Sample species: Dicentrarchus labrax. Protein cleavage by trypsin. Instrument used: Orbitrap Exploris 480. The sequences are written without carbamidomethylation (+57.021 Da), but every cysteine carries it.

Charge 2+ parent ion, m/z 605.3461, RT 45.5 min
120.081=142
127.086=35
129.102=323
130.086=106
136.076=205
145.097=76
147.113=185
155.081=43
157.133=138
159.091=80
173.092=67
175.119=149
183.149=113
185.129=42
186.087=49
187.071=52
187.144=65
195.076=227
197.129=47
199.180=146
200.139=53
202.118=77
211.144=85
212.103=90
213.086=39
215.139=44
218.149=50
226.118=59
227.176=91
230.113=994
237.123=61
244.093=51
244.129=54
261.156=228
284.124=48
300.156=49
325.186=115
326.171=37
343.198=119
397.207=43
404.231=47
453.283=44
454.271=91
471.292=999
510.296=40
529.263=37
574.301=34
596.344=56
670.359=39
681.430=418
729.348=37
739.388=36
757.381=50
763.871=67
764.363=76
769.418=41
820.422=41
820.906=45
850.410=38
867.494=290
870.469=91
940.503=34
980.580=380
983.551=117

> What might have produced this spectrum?
TQLGEPIPINK [firm]

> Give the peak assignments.
129.102: y1-H2O | 130.086: y1-NH3 | 147.113: y1 | 183.149: int PI-CO | 187.071: int GE | 202.118: a2 | 211.144: int PI | 212.103: b2-H2O | 213.086: b2-NH3 | 230.113: b2 | 244.129: y2-NH3 | 261.156: y2 | 284.124: int GEP | 300.156: int LGE | 325.186: b3-H2O | 326.171: b3-NH3 | 343.198: b3 | 397.207: int LGEP | 453.283: y4-H2O | 471.292: y4 | 529.263: b5 | 596.344: prec-H2O++ | 681.430: y6 | 867.494: y8 | 980.580: y9